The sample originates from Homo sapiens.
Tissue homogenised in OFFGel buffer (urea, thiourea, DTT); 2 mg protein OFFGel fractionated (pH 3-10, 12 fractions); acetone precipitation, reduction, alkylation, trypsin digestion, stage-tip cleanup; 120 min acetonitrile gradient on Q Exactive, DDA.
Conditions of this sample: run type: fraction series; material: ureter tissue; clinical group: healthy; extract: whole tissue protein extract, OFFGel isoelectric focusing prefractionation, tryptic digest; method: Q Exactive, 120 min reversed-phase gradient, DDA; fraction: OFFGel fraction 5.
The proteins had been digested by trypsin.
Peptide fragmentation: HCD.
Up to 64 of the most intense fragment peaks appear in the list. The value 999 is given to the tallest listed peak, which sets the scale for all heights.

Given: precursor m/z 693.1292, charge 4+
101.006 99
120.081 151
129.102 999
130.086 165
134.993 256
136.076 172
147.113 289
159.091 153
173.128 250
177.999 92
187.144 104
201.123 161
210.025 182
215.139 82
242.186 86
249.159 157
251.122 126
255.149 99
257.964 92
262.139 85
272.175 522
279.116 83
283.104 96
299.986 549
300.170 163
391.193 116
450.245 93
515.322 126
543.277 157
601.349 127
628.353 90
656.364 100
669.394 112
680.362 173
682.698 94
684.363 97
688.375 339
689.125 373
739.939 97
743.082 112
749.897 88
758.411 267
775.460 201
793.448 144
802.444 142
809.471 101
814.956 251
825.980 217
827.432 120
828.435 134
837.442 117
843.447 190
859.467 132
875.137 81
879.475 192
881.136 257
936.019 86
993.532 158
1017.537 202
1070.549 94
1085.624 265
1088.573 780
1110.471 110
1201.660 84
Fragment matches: 147.113 -> y1 +K | 802.444 -> y7 | 601.349 -> y11^2 | 758.411 -> y14^2 +QAD | 814.956 -> y15^2 +L | 879.475 -> y16^2 +E | 936.019 -> y17^2 +L | 993.532 -> y18^2 +D | 743.082 -> y20^3 +LK | 843.447 -> y23^3 +EGD | 881.136 -> y24^3 +L | 242.186 -> b2 +KL | 543.277 -> b5 +EGD | 656.364 -> b6 +L | 450.245 -> b8^2 +KD | 828.435 -> b15^2 | 837.442 -> b23^3 | 875.137 -> b24^3 +I | 129.102 -> y1-H2O | 130.086 -> y1-NH3 | 749.897 -> y14-NH3^2
Proposed peptides:
* KLEGDLKDLELQADSAIKGREEAIK | 99%
Modifications: none; Elemental formula: C119H205N33O42; Precursor error: -1.5 ppm; Intensity explained: 35%